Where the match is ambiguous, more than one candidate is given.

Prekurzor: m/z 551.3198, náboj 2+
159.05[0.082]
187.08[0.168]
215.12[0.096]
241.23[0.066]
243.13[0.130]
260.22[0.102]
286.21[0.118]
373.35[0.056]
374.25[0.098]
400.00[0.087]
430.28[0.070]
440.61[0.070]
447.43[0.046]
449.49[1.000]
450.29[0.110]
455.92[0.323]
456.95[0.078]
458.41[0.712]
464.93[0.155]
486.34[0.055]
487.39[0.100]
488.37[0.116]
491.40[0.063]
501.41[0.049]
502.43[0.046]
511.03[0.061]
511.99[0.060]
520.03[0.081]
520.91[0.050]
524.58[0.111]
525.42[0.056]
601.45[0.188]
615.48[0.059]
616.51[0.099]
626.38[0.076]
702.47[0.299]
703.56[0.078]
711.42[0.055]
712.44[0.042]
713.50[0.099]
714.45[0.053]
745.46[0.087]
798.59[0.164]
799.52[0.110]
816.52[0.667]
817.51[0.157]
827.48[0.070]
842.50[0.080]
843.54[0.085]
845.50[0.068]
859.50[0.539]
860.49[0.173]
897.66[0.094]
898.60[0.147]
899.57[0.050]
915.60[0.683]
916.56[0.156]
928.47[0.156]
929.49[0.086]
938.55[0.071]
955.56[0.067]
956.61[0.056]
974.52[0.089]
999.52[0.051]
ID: SVVNTNLNIK
Chance of being right: 0.90
Alternative assignments: none found
Mods: none; Matched intensity: 57%; Protein's organism: Mesomycoplasma hyopneumoniae; Stretches of unproven order: S1-V2
Peak identities: 260.22 is y_2, 374.25 is y_3, 487.39 is y_4, 601.45 is y_5, 702.47 is y_6, 816.52 is y_7, 915.60 is y_8, 458.41 is y_8++, 187.08 is b_2, 286.21 is b_3, 501.41 is b_5, 615.48 is b_6, 842.50 is b_8, 955.56 is b_9, 243.13 is y_2-NH3, 898.60 is y_8-NH3, 449.49 is y_8-H2O++, 711.42 is b_7-NH3, 938.55 is b_9-NH3, 159.05 is a_2, 703.56 is y_6 isotope, 817.51 is y_7 isotope, 899.57 is y_8-NH3 isotope, 916.56 is y_8 isotope

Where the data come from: Species in the dataset: Mesomycoplasma hyopneumoniae 232 and Mycoplasma feriruminatoris. Recorded for this sample: strain: 232; material: cells; medium: Hayflick medium without glucose with 0.5% sodium pyruvate; time: 48 h growth. Digestion of the proteins employed trypsin. MS instrument: LTQ Orbitrap Velos | fragmentation: CID. MS2 resolution: low (0.5 m/z tolerance).